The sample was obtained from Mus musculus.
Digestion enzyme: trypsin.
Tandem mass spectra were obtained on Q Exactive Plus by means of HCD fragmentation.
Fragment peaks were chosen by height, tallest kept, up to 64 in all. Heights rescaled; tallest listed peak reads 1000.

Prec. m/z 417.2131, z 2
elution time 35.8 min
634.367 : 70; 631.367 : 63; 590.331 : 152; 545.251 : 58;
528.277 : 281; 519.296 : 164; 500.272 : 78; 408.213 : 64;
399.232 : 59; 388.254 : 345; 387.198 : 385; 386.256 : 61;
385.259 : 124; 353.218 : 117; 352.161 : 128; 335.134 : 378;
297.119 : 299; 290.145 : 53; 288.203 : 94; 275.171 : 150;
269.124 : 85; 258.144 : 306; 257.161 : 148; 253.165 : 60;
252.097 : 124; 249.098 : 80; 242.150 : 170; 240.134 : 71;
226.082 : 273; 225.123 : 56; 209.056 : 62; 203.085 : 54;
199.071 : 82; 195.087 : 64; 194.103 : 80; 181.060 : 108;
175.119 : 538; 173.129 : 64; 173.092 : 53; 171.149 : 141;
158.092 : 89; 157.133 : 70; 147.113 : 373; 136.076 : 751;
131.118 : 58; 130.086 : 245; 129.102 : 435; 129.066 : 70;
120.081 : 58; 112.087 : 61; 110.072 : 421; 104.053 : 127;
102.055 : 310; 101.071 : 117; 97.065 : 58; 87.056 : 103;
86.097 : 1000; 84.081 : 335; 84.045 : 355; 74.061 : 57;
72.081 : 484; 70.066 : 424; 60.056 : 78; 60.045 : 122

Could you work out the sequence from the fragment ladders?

Neutral precursor mass: 832.412 Da, from m/z 417.2131 at charge 2+.

y ladder (C-terminus first), start = water + proton (19.018):
y1 147.113: +128.095 = K
y2 275.171: +128.058 = Q
y3 388.254: +113.083 = L/I
y4 519.296: +131.042 = M
y5 590.331: +71.035 = A
Delta (MH+ - last y): 243.09 = a gap that could be D + Q, or E + N, or G + W

These steps get as far as [243.09]AMLQK, leaving the gaps open. L stands for leucine or isoleucine, which have the same mass.

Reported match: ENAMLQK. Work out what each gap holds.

EN accounts for the 243.09 gap (calc. 243.086).
Whole peptide: calculated 832.411 Da, measured 832.412.

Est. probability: 99%
Explained peaks: 84.045 is immonium E-18; 84.081 is immonium K-17; 86.097 is immonium L/I; 87.056 is immonium N; 101.071 is immonium Q; 102.055 is a1; 104.053 is immonium M; 129.102 is y1-18; 130.086 is y1-17; 147.113 is y1; 226.082 is b2-18; 257.161 is y2-18; 258.144 is y2-17; 275.171 is y2; 297.119 is b3-18; 388.254 is y3; 519.296 is y4; 590.331 is y5